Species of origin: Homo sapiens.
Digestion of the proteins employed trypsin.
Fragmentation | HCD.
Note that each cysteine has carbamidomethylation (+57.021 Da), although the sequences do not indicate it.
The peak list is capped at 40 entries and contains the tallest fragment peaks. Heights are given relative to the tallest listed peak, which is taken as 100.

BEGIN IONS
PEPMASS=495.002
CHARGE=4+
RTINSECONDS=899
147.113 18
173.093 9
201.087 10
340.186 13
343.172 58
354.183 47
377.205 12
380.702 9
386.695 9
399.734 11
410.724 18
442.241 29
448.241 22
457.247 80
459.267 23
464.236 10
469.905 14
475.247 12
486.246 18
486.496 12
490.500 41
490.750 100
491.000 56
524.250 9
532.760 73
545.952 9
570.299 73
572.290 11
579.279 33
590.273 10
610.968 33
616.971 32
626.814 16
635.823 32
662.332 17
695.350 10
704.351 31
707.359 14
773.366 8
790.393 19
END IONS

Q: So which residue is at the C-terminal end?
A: Lysine, K.

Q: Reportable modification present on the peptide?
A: Modifications to report: none.

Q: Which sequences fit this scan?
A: RADVQHLEDDRHKTEK - almost certain

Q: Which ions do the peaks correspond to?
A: {"147.113": "y1", "343.172": "b3", "354.183": "b6^2", "377.205": "y3", "399.734": "y6^2", "410.724": "b7^2", "442.241": "b4", "448.241": "y7-H2O^2", "457.247": "y7^2", "469.905": "y11^3", "475.247": "b8^2", "490.500": "precursor-H2O^4", "490.750": "precursor-NH3^4", "491.000": "precursor-NH3^4 M+1", "524.250": "b9-NH3^2", "532.760": "b9^2", "570.299": "b5", "579.279": "y9^2", "590.273": "b10^2", "610.968": "b15^3", "626.814": "y10-H2O^2", "635.823": "y10^2", "695.350": "y11-H2O^2", "704.351": "y11^2", "707.359": "b6"}

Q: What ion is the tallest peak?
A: The identity of the m/z 490.750 peak is precursor-NH3^4: the whole peptide after loss of ammonia.

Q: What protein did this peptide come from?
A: Centrosomal protein of 55 kDa (CEP55, Q53EZ4), residues 288 to 303.